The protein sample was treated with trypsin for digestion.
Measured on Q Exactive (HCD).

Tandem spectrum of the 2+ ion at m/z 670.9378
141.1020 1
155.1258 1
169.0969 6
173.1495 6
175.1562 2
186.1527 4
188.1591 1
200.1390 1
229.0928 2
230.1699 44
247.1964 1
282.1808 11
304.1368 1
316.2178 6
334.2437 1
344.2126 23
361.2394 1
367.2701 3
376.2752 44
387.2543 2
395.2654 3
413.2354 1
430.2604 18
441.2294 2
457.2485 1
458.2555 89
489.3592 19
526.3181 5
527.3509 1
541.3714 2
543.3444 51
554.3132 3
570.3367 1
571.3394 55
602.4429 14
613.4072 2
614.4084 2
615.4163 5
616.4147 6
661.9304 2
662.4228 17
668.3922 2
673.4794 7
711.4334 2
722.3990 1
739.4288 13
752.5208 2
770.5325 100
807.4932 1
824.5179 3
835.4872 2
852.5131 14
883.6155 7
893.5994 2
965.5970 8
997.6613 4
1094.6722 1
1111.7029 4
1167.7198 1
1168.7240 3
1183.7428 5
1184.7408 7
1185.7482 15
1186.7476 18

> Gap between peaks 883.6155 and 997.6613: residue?
The residue matching the gap of 114.0458 is asparagine (N), residue mass 114.0429.

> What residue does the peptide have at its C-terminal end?
K, that is, lysine.

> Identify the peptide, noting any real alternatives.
{"[+229.1629]-NNIPALIK[+229.1629]": "very high"}

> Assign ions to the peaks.
376.2752 is y1, 489.3592 is y2, 602.4429 is y3, 673.4794 is y4, 770.5325 is y5, 883.6155 is y6, 997.6613 is y7, 344.2126 is b1, 458.2555 is b2, 571.3394 is b3, 668.3922 is b4, 739.4288 is b5, 852.5131 is b6, 965.5970 is b7, 441.2294 is b2-NH3, 554.3132 is b3-NH3, 722.3990 is b5-NH3, 835.4872 is b6-NH3, 316.2178 is a1, 430.2604 is a2, 543.3444 is a3, 711.4334 is a5, 824.5179 is a6, 661.9304 is prec-H2O++, 662.4228 is prec-NH3++, 141.1020 is internal PA-CO, 169.0969 is internal PA, 282.1808 is internal IPA, 395.2654 is internal IPAL, 230.1699 is intact tag

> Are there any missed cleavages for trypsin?
It has none.